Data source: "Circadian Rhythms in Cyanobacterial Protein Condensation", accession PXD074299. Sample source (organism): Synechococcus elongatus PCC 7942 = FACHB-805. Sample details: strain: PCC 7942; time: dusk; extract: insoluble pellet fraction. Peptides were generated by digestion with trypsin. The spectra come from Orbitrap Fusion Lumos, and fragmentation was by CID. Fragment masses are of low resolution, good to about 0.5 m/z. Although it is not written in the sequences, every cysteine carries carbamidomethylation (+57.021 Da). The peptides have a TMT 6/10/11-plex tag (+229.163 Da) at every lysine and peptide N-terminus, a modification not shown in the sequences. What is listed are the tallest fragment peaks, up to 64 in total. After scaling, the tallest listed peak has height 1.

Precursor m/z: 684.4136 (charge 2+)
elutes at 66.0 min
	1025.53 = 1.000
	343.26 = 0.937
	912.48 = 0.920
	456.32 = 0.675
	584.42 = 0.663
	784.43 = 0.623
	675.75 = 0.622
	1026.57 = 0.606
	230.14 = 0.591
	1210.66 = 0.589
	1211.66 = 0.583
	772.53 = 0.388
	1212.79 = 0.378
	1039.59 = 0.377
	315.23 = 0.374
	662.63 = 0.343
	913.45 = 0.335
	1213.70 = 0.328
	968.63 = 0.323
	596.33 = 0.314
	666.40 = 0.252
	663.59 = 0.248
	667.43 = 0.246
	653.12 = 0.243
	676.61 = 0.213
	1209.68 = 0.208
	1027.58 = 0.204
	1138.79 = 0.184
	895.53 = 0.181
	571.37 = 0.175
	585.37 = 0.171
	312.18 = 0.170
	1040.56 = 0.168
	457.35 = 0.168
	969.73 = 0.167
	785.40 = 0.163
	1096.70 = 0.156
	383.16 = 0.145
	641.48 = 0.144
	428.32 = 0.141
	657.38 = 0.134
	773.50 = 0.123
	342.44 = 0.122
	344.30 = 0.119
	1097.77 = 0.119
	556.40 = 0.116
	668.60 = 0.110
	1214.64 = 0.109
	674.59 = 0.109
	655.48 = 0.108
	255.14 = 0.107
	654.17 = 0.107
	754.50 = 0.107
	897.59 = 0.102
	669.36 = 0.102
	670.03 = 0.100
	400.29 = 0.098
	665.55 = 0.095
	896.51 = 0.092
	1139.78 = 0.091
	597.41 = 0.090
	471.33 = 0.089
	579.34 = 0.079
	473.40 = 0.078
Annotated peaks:
400.29 → y_4
596.33 → y_6 +PV
342.44 → y_7 2+ +S
784.43 → y_8 +T
912.48 → y_9 +Q
1025.53 → y_10 +L
343.26 → b_1 +L
456.32 → b_2 +L
584.42 → b_3 +Q
772.53 → b_5 +TS
968.63 → b_7 +PV
1039.59 → b_8 +A
1096.70 → b_9 +G
255.14 → y_2-NH3
312.18 → y_3-NH3
383.16 → y_4-NH3
579.34 → y_6-NH3
666.40 → y_7-NH3
754.50 → b_5-H2O
315.23 → a_1
428.32 → a_2
556.40 → a_3
657.38 → a_4
675.75 → precursor-H2O 2+
457.35 → b_2 M+1
585.37 → b_3 M+1
597.41 → y_6 M+1
773.50 → b_5 M+1
785.40 → y_8 M+1
913.45 → y_9 M+1
969.73 → b_7 M+1
1026.57 → y_10 M+1
1040.56 → b_8 M+1
1097.77 → b_9 M+1
Top hit: LLQTSPVAGPR (prob. 99%)
Theoretical neutral mass: 1366.8135 Da
Error: -0.7 ppm
Share of listed intensity explained: 64%
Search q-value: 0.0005
Observed mass: 1366.813 Da
Order taken from the database: P6-V7, P10-R11